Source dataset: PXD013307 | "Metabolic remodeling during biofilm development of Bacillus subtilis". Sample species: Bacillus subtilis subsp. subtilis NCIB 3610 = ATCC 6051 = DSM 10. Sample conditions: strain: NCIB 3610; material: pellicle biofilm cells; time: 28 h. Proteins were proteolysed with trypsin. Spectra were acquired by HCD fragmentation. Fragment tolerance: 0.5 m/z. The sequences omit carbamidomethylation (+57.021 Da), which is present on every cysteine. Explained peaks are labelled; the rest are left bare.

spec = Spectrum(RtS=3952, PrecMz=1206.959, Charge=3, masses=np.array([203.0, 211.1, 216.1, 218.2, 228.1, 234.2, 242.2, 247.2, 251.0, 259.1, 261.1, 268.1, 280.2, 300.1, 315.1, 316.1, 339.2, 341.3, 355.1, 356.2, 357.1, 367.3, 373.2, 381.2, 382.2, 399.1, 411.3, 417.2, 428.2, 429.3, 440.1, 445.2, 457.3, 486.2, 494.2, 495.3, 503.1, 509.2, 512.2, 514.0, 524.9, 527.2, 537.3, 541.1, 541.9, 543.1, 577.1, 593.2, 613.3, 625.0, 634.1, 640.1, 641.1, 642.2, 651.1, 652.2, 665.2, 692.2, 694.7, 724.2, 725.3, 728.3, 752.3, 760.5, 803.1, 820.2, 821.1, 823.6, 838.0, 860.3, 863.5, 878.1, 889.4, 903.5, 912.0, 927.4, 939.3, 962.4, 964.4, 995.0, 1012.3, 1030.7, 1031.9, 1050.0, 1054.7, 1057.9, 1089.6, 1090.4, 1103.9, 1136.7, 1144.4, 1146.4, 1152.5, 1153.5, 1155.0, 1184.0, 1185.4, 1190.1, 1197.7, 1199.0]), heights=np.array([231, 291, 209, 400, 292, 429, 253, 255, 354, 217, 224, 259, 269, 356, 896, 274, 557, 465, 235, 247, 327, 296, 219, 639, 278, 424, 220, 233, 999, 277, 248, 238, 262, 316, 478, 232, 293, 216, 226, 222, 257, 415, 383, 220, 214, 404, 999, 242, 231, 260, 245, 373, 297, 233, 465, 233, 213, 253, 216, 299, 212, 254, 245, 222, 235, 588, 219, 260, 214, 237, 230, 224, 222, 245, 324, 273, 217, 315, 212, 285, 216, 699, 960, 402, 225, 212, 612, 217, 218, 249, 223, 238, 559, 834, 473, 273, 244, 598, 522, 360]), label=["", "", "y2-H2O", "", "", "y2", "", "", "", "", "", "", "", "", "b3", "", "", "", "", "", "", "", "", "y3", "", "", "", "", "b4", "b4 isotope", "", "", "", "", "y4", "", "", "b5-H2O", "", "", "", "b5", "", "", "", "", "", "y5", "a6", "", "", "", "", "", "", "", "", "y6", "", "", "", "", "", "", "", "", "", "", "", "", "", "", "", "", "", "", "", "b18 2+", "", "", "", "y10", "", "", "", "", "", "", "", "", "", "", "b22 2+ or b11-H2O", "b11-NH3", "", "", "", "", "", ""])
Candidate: SVQLVNGIDEDMNSYTVGPIVANGDPIGAVVIFSK 90%
Modified residues: none; Share of listed intensity explained: 23%; Cleavages seen: 10 of 34; Taxon: Bacillus subtilis; Precursor neutral mass: 3617.855 Da